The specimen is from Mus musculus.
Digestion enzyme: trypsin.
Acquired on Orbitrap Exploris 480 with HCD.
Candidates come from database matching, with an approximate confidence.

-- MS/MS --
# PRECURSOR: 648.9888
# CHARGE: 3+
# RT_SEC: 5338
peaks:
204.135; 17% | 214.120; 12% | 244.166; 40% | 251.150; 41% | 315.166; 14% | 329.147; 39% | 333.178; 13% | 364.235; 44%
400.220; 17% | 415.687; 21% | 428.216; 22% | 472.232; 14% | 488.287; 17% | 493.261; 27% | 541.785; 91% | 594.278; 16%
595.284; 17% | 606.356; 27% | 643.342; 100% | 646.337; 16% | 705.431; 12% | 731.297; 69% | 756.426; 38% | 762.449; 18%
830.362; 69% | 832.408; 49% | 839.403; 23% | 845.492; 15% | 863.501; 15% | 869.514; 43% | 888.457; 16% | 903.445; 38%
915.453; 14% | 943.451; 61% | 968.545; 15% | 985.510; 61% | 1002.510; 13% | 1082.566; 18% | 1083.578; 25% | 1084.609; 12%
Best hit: GRDSEADVLVAGEAELEGK
Conf.: fairly confident, 90%
Elemental formula: C80H133N23O33
Calculated mass: 1943.9436 Da
Intensity explained: 36%
Bond coverage: 8 of 18
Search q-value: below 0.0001
Protein match: Periaxin (Prx, O55103)
Position in protein: 976-994
Organism: Mus musculus
Measured neutral mass: 1943.945 Da
Order not shown by the fragments: G1-D7, G12-E13, A14-L16, G18-K19
Peak annotations: 204.135 (y2); 333.178 (y3); 646.337 (y6); 832.408 (y8); 903.445 (y9); 1002.510 (y10); 731.297 (b7); 830.362 (b8); 415.687 (b8 2+); 943.451 (b9); 472.232 (b9 2+); 315.166 (y3-H2O); 915.453 (a9); 329.147 (internal AGEA)